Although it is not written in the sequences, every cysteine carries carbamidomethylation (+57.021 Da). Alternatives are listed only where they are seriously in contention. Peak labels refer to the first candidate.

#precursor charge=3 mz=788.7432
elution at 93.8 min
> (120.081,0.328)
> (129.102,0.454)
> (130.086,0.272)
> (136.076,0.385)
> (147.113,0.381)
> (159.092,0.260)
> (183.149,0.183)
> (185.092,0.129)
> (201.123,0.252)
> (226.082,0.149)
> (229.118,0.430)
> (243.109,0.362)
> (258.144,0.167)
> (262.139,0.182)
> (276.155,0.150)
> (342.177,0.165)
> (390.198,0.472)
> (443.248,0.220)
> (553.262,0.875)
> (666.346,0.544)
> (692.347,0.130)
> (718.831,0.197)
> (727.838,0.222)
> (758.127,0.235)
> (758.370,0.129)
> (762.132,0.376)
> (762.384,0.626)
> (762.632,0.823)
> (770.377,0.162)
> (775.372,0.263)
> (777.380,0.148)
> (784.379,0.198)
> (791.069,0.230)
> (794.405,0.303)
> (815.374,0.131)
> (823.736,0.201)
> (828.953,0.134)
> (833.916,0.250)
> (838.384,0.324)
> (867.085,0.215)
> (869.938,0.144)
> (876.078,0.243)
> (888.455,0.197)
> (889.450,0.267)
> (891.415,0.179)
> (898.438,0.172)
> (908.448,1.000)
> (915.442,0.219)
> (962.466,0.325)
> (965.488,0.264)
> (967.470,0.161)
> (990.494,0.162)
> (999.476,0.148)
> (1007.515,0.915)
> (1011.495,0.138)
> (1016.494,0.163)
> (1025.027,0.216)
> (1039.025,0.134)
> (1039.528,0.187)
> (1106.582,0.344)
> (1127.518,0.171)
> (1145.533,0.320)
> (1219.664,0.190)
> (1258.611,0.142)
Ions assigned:
m/z 129.102: y1-H2O
m/z 130.086: y1-NH3
m/z 136.076: Y immonium
m/z 147.113: y1
m/z 201.123: a2
m/z 229.118: b2
m/z 243.109: internal NQ
m/z 258.144: y2-H2O
m/z 276.155: y2
m/z 342.177: internal VNQ
m/z 390.198: y3
m/z 443.248: b4
m/z 553.262: y4
m/z 666.346: y5
m/z 777.380: y6-NH3
m/z 794.405: y6
m/z 891.415: y7-NH3
m/z 908.448: y7
m/z 915.442: b8
m/z 990.494: y8-NH3
m/z 1007.515: y8
m/z 1016.494: b9
m/z 1106.582: y9
m/z 1127.518: b10-H2O
m/z 1145.533: b10
m/z 1219.664: y10
m/z 1258.611: b11
Interpretation: LDITTENQTELVVNQIYNEK
Posterior probability: 90%
Other candidates: none close
Elemental formula: C102H166N26O38
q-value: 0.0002
Protein: Kinesin-like protein KIF20B isoform X1 (LOC113499871, A0A7E5W7P1)
Protein's organism: Trichoplusia ni

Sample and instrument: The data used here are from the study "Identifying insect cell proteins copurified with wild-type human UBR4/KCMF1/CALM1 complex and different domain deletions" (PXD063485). Species: Trichoplusia ni. Sample details: strain: High Five cells; material: purified recombinant human UBR4/KCMF1/CALM1 complex with copurified insect proteins; extract: HisTrap affinity and size-exclusion purification. Digestion of the proteins employed trypsin. The peptide ions were fragmented by HCD; the mass spectrometer was Orbitrap Exploris 480.